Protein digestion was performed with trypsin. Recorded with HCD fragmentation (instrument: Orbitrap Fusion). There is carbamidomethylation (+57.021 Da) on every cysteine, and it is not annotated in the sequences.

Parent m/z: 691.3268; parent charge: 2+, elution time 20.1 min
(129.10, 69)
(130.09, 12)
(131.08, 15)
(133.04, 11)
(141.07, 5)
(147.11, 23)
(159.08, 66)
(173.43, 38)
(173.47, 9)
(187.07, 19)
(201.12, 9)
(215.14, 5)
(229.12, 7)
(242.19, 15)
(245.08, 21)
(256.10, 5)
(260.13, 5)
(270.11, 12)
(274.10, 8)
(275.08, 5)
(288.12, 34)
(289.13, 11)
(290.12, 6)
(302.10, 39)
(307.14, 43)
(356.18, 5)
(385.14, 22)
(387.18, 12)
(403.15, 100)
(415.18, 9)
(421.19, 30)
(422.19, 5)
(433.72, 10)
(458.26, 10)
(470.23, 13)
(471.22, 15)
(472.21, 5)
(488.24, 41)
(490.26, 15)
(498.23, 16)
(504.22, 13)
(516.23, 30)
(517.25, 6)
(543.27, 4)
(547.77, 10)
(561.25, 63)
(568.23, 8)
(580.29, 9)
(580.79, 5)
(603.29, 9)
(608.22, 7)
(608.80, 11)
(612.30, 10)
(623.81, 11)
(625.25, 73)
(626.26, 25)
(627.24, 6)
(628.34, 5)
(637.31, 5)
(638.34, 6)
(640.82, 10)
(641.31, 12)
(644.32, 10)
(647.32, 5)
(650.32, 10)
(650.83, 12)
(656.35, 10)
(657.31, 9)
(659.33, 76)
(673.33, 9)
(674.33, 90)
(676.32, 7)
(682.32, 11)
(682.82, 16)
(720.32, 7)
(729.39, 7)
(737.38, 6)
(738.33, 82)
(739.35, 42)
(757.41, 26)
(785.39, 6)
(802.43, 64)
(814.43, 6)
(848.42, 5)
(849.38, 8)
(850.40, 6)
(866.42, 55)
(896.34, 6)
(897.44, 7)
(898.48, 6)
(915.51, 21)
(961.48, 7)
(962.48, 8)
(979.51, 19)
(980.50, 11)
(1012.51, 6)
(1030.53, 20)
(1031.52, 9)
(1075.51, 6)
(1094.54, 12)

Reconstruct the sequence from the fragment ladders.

The precursor at m/z 691.3268 with charge 2+ has a neutral mass of 1380.639 Da.

y series read C-terminus first; origin at water plus a proton (19.018):
y1 147.11: +128.09 = K
y2 307.14: +160.03 = C(+57.02)
y3 421.19: +114.05 = N
y4 568.23: +147.04 = M(+15.99)
y5 625.25: +57.02 = G
y6 738.33: +113.08 = L/I
y7 866.42: +128.09 = K
y8 979.51: +113.09 = L/I
y9 1094.54: +115.03 = D
End of the y ladder to MH+: 287.11 = a gap, not read here

b ions: N-terminus first, starting mass one proton (1.007):
b2 159.08: +158.07 = possibly A + S, or G + T
b3 288.12: +129.04 = E
b4 403.15: +115.03 = D
b5 516.23: +113.08 = L/I
b6 644.32: +128.09 = K
b7 757.41: +113.09 = L/I
b8 814.43: +57.02 = G
b9 961.48: +147.05 = M(+15.99)
b10 1075.51: +114.03 = N
MH+ - H2O - last b ion: 288.13 = possibly C(+57.02) + K

Together the steps give <gap 158.07>EDLKLGM(+15.99)NCK, with each open stretch written as its mass. I and L are not distinguished.

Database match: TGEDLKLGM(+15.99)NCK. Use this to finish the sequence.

The gap of 158.07 is TG, calculated 158.069.
Total: 1380.638 Da calculated, 1380.639 Da from the precursor.

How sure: firm
Peak annotations:
129.10,y(1)-H2O
130.09,y(1)-NH3
131.08,a(2)
133.04,imm(C(cam))
141.07,b(2)-H2O
147.11,y(1)
159.08,b(2)
187.07,internal GE
201.12,internal DL-CO
229.12,internal DL
242.19,internal LK
245.08,internal ED
270.11,b(3)-H2O
275.08,internal NC
288.12,b(3)
290.12,y(2)-NH3
302.10,internal GED
307.14,y(2)
385.14,b(4)-H2O
403.15,b(4)
421.19,y(3)
433.72,y(7)^2+
458.26,y(8)-CH4SO^2+
488.24,a(5)
490.26,y(8)^2+
498.23,b(5)-H2O
504.22,y(4)-CH4SO
516.23,b(5)
547.77,y(9)^2+
561.25,y(5)-CH4SO
568.23,y(4)
580.29,y(10)-CH4SO^2+
603.29,y(10)-H2O^2+
608.22,y(5)-NH3
608.80,y(11)-CH4SO^2+
612.30,y(10)^2+
625.25,y(5)
640.82,y(11)^2+
644.32,b(6)
659.33,p-CH4SO^2+
674.33,y(6)-CH4SO
682.32,p-H2O^2+
682.82,p-NH3^2+
738.33,y(6)
757.41,b(7)
802.43,y(7)-CH4SO
814.43,b(8)
849.38,y(7)-NH3
866.42,y(7)
915.51,y(8)-CH4SO
961.48,b(9)
962.48,y(8)-NH3
979.51,y(8)
1075.51,b(10)
1094.54,y(9)